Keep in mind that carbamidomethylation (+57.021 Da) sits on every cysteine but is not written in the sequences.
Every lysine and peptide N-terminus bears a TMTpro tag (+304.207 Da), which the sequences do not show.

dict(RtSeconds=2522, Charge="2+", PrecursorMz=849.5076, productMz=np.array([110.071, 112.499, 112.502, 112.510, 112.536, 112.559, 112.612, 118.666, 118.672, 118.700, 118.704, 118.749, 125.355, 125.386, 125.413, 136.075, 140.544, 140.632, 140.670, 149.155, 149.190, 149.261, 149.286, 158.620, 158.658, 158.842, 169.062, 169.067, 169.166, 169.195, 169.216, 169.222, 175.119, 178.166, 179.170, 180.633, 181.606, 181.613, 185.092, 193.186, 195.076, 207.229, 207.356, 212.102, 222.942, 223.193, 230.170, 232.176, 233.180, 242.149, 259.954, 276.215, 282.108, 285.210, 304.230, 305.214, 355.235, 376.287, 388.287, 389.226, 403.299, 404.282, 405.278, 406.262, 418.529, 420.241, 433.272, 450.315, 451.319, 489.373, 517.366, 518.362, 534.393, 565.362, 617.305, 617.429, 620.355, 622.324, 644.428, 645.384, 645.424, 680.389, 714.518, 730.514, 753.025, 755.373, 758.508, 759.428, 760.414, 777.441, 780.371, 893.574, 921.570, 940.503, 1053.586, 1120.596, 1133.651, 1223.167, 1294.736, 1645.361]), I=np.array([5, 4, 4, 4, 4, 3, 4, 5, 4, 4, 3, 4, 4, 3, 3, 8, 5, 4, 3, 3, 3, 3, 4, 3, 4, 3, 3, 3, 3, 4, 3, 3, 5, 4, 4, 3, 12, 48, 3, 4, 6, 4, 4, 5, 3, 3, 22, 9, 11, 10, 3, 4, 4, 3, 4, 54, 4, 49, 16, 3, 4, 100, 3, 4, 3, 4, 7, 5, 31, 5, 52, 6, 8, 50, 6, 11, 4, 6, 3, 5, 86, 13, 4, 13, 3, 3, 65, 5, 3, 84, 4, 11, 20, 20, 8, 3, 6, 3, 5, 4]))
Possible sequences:
  VLQLYPN(deam)NK | firm, 99%
Modified residues: deamidation on N7
Formula: C66[13C]14H130N14[15N]4O21
Theoretical neutral mass: 1697.0009 Da
Error: -0.2 ppm
Intensity explained: 65%
Backbone bonds with an ion: 8 of 8
Precursor neutral mass: 1697.001 Da
Peak labels: {"451.319": "y1+", "565.362": "y2+", "680.389": "y3+", "777.441": "y4+", "389.226": "y4++", "940.503": "y5+", "1053.586": "y6+", "1294.736": "y8+", "404.282": "b1+", "517.366": "b2+", "645.424": "b3+", "758.508": "b4+", "921.570": "b5+", "1133.651": "b7+", "759.428": "y4-H2O+", "760.414": "y4-NH3+", "376.287": "a1+", "489.373": "a2+", "617.429": "a3+", "730.514": "a4+", "893.574": "a5+", "242.149": "internal LQ", "355.235": "internal LQL", "136.075": "Imm-Y", "305.214": "whole tag"}

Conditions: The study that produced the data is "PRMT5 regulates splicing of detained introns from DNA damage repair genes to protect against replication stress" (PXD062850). Source organism: Homo sapiens. The enzyme used for digestion was trypsin. MS2 spectra: HCD, acquired on Orbitrap Eclipse.